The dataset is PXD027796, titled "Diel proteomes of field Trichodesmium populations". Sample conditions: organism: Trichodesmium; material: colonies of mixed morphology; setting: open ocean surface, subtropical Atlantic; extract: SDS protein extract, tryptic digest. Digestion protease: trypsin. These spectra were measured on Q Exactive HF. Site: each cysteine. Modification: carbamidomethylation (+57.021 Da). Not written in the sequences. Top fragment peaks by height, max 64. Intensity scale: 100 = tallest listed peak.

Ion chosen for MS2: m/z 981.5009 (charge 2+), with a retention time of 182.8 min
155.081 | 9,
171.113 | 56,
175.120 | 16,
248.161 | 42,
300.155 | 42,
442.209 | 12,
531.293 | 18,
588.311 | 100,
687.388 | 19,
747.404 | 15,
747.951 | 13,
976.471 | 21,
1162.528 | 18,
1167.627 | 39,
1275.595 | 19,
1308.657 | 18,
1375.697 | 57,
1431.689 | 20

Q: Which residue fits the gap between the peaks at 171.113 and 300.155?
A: They sit 129.042 apart, and that matches glutamate (E) (residue mass 129.043).

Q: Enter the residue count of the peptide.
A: 18 residues long.

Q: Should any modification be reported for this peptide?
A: No.

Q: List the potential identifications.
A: GLEVGMAHGYFIVGPWTK, probability 99%

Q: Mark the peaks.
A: y(2) (248.16); y(4) (531.29); y(5) (588.31); y(6) (687.39); y(10) (1167.63); y(12) (1375.70); b(2) (171.11); b(3) (300.16); b(11) (1162.53); b(12) (1275.60); b(14) (1431.69); GP internal (155.08); GPWT internal (442.21)

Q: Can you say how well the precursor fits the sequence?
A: With a calculated m/z of 981.5007, the error comes to +0.2 ppm.

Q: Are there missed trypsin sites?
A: Missed sites: 0.